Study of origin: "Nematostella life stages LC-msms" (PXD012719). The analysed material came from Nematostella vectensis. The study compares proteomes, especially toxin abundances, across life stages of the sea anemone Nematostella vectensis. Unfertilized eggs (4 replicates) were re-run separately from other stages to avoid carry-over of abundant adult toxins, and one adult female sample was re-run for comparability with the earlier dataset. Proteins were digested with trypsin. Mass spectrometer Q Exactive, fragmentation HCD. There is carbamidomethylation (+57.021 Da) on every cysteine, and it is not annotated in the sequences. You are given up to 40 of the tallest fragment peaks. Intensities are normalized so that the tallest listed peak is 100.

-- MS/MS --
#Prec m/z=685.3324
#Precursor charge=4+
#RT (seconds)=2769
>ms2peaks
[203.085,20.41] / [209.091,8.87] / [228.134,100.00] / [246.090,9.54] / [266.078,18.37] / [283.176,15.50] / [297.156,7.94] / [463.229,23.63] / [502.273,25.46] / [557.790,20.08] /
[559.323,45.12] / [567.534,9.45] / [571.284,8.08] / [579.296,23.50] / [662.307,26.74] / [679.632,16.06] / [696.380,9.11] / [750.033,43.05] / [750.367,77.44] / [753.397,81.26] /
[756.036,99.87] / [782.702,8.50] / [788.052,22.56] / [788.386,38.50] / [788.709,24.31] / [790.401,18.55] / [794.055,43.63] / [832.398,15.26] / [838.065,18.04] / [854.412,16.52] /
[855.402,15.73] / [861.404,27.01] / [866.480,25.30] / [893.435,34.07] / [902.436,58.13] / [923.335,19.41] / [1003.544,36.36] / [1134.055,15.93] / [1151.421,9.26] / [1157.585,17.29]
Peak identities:
m/z 559.323: y5
m/z 696.380: y6 +H
m/z 753.397: y7 +G
m/z 866.480: y8 +I
m/z 1003.544: y9 +H
m/z 502.273: y9(2+)
m/z 861.404: y24(3+)
m/z 228.134: b3 +GVA
m/z 788.709: b23(3+)
m/z 855.402: b25(3+) +TV
m/z 557.790: y10-NH3(2+)
m/z 463.229: int PVEH
First choice: GVAM(+15.99)NPVEHPHGGGNHQHIGHPSTVR
Conf.: 0.75